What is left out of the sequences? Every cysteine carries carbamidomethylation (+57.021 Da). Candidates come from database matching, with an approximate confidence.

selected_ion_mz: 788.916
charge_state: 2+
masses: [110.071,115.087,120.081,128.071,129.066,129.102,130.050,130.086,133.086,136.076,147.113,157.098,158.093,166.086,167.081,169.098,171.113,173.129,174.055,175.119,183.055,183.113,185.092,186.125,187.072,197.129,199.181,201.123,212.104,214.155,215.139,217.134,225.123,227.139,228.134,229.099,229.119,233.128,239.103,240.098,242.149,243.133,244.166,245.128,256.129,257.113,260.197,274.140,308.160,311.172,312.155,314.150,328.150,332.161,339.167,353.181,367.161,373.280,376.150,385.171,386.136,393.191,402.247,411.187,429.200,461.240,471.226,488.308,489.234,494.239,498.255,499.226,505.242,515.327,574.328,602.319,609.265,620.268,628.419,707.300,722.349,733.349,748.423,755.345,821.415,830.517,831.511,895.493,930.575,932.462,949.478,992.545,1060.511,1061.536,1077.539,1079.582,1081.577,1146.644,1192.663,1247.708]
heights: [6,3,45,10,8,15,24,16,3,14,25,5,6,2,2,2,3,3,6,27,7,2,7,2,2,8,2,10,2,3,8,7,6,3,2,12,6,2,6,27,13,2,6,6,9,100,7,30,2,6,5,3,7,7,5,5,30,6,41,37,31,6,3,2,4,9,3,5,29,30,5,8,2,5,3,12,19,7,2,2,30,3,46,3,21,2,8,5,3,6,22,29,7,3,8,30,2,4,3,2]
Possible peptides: {"[Formyl]-VEQISPFPYDLIK": 0.90}
Formula: C75H113N15O22
Bond coverage: 11 of 12
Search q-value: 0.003
Measured neutral mass: 1575.817 Da
Order not shown by the fragments: P8-Y9
Assigned peaks: imm F (120.081), b1 (128.071), y1-H2O (129.102), y1-NH3 (130.086), imm Y (136.076), y1 (147.113), a2 (229.119), b2-H2O (239.103), b2 (257.113), y2 (260.197), int SPF-H2O (314.150), int SPF (332.161), b3-H2O (367.161), y3 (373.280), int PYD (376.150), b3 (385.171), y4 (488.308), int PYDL (489.234), b4 (498.255), int PFPY (505.242), int PYDLI (602.319), int PFPYD (620.268), y6 (748.423), y7 (895.493), y8 (992.545), y9 (1079.582), y10 (1192.663)

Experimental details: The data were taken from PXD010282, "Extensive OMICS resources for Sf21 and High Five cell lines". Species in the dataset: Spodoptera frugiperda and Trichoplusia ni. The enzyme used for digestion was trypsin. Processing: isotope clusters collapsed and converted to charge 1; other peaks left as measured.